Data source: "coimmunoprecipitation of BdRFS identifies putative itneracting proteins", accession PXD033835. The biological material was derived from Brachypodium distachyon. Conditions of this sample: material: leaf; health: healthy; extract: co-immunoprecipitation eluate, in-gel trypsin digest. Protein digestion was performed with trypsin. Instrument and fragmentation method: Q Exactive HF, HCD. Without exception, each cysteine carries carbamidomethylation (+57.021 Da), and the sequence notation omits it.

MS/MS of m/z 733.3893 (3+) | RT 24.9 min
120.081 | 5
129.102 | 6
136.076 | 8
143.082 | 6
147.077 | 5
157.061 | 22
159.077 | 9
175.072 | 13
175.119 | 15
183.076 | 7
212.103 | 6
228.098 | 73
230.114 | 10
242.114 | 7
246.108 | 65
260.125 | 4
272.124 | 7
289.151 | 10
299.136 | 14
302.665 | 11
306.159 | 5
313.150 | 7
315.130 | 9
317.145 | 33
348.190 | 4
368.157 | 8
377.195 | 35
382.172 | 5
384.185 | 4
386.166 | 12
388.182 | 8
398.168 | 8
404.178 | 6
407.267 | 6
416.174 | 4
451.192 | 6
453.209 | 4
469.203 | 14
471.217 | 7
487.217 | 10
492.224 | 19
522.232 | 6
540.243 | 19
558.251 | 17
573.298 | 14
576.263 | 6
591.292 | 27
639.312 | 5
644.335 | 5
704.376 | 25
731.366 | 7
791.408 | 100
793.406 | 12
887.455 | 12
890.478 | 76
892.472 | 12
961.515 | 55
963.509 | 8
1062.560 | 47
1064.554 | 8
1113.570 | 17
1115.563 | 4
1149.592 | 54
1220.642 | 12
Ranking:
#1 YNQGSEIPPLVIGVSAPQGSGK - low
Neutral mass: 2197.146 Da
Labelled peaks: 573.298: y6; 887.455: y10; 230.114: y5-NH3^2; 136.076: imm Y; 731.366: y8; 129.102: y1-H2O; 644.335: y7; 348.190: y4